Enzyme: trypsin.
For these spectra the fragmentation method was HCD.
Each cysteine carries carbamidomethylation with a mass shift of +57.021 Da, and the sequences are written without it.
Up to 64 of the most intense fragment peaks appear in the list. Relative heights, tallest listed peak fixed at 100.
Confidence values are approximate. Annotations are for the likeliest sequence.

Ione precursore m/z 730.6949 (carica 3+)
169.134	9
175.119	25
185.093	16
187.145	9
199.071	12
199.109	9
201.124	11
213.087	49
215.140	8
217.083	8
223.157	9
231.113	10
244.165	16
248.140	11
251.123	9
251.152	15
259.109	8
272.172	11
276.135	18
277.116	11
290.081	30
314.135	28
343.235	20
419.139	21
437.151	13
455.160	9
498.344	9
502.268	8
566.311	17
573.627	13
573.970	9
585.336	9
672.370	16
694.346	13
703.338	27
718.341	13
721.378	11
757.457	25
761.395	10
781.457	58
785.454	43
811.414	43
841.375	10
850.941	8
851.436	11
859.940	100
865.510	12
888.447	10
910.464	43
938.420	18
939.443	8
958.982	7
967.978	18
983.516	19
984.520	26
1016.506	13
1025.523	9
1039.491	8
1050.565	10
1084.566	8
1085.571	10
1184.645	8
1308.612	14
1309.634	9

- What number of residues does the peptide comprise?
  Residues: 20.

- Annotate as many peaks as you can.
  y1 +R at 175.119 | y2 +P at 272.172 | y4 +LL at 498.344 | y7 +GPE at 781.457 | y9 +EN(+0.98) at 1025.523 | y14²⁺ at 811.414 | y15²⁺ +P at 859.940 | y16²⁺ +T at 910.464 | y17²⁺ +D at 967.978 | y18²⁺ +P at 1016.506 | y15-H2O²⁺ at 850.941 | int. PDT at 314.135 | y15-H2O²⁺ M+1 at 851.436

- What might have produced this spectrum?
  * ASPDTPPERVDEN(+0.98)GPELLPR [98%]

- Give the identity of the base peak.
  m/z 859.940 is labelled y15²⁺, which refers to the last 15 residues (PPERVDENGPELLPR), charge 2+.

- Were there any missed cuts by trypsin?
  Missed after R9; count 1.

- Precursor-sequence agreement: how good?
  Calculated m/z 730.6940 implies an error of +1.3 ppm.

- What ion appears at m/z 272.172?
  What appears at m/z 272.172 is y2, namely the last 2 residues (PR), charge 1+.